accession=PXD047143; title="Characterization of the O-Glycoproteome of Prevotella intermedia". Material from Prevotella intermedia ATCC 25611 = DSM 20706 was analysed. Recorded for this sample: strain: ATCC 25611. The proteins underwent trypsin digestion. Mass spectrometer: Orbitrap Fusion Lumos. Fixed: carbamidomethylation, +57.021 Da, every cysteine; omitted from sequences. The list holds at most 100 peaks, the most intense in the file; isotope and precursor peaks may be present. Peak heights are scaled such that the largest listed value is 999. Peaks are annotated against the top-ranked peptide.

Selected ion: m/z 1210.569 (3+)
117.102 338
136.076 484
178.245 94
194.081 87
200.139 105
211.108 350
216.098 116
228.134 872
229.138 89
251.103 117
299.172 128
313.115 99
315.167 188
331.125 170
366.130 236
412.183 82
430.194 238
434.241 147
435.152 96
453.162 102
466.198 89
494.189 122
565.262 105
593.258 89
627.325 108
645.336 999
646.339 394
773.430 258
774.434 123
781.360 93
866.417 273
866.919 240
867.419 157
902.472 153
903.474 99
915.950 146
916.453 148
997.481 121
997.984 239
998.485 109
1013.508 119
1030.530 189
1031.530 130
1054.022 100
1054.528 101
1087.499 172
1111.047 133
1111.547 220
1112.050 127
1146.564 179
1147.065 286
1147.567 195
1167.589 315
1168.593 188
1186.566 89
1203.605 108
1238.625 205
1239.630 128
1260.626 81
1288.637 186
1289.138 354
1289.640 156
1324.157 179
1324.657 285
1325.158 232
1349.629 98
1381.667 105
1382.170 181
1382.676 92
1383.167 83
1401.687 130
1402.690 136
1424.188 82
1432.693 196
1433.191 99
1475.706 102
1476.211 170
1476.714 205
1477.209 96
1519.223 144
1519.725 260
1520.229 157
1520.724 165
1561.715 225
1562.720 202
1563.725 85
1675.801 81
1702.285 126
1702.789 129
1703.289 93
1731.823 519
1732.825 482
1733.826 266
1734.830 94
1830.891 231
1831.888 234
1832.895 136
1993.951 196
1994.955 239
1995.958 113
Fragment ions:
Imm-Y	136.076
a2	200.139
b2-NH3	211.108
int QS	216.098
b2	228.134
b2 isotope	229.138
int YS	251.103
int NLA	299.172
int QSD-H2O	313.115
b3	315.167
int QSD	331.125
int SDY	366.130
b4-H2O	412.183
b4	430.194
y3	434.241
int SDYS	453.162
int QSDY	494.189
a5	565.262
b5	593.258
y5-H2O	627.325
y5	645.336
y5 isotope	646.339
y6	773.430
y6 isotope	774.434
y12++	781.360
y14++	866.417
y14++ isotope	866.919
y14++ 2nd isotope	867.419
y7	902.472
y7 isotope	903.474
y15++	915.950
y15++ isotope	916.453
y16++	997.481
y16++ isotope	997.984
y16++ 2nd isotope	998.485
y8-NH3	1013.508
y8	1030.530
y8 isotope	1031.530
y17++	1054.022
y17++ isotope	1054.528
y18++	1111.047
y18++ isotope	1111.547
y18++ 2nd isotope	1112.050
y19++	1146.564
y19++ isotope	1147.065
y19++ 2nd isotope	1147.567
y9	1167.589
y9 isotope	1168.593
y10	1238.625
y10 isotope	1239.630
y22++	1288.637
y22++ isotope	1289.138
y22++ 2nd isotope	1289.640
y23++	1324.157
y23++ isotope	1324.657
y23++ 2nd isotope	1325.158
y24++	1381.667
y24++ isotope	1382.170
y24++ 2nd isotope	1382.676
y24++ 3rd isotope	1383.167
y11	1401.687
y11 isotope	1402.690
y26++	1475.706
y26++ isotope	1476.211
y26++ 2nd isotope	1476.714
y26++ 3rd isotope	1477.209
y27++	1519.223
y27++ isotope	1519.725
y27++ 2nd isotope	1520.229
y27++ 3rd isotope	1520.724
y12	1561.715
y12 isotope	1562.720
y12 2nd isotope	1563.725
y14	1731.823
y14 isotope	1732.825
y14 2nd isotope	1733.826
y14 3rd isotope	1734.830
y15	1830.891
y15 isotope	1831.888
y15 2nd isotope	1832.895
y16	1993.951
y16 isotope	1994.955
y16 2nd isotope	1995.958
Top candidate: VQSDYSSTDAGNLANLYVGLCYAHQEKPNWTK
Confidence in the match: confident
PTMs: only the fixed ones
Bond coverage: 23 of 31
Precursor neutral mass: 3628.685 Da
Order not fixed by the main ion series: V1-Q2, S7-T8, G11-L13, G19-L20, P28-N29, W30-K32